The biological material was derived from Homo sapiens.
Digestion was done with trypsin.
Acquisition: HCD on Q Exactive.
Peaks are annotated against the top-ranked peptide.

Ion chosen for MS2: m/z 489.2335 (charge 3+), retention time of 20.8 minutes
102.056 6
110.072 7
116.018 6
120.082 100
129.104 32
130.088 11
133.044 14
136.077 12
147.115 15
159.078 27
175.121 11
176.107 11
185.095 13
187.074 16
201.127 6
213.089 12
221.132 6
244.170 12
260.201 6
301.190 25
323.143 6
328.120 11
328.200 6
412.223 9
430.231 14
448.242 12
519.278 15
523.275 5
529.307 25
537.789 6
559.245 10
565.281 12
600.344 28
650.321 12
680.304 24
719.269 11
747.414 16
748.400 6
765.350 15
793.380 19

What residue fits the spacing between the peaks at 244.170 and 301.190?
Gap of 57.020 observed, consistent with residue mass 57.021 for glycine (G).

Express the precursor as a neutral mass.
The neutral mass is 1464.679 Da, from (m/z − 1.00728) × 3.

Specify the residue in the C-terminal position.
It is lysine (K).

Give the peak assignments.
120.082 [immonium F], 129.104 [y_1-H2O], 600.344 [y_6], 159.078 [internal-EG-CO], 529.307 [y_5], 301.190 [y_3], 747.414 [y_7], 187.074 [internal-EG], 147.115 [y_1], 430.231 [y_4], 133.044 [immonium C(cam)], 244.170 [y_2], 130.088 [y_1-NH3], 719.269 [b_6], 559.245 [b_5], 412.223 [y_4-H2O], 102.056 [immonium E]

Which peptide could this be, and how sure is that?
DDKEAC[Carbamidomethyl]FAVEGPK (99%)

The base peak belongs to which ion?
m/z 120.082 = immonium F; the immonium ion of phenylalanine.